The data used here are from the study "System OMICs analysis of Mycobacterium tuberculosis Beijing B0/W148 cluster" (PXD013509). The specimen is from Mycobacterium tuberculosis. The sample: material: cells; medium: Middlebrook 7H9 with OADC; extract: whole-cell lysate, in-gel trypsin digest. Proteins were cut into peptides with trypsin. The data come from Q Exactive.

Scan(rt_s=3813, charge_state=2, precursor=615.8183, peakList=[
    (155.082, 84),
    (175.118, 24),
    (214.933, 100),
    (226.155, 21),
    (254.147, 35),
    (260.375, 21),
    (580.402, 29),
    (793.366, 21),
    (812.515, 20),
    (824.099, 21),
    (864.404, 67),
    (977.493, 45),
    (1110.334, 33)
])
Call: GPVIAVSDWMR
ID confidence: 0.99
Lower-ranked matches: none
Modifications: none; Calculated mass: 1229.6227 Da; Intensity explained: 57%; From protein: Pyruvate dehydrogenase E1 component (aceE, P9WIS9); Organism: Mycobacterium tuberculosis; Order not fixed by the main ion series: G1-P2, V6-M10
Fragment assignments:
b2+	155.082
y7+	864.404
y8+	977.493
b3+	254.147
y1+	175.118
a3+	226.155
y6+	793.366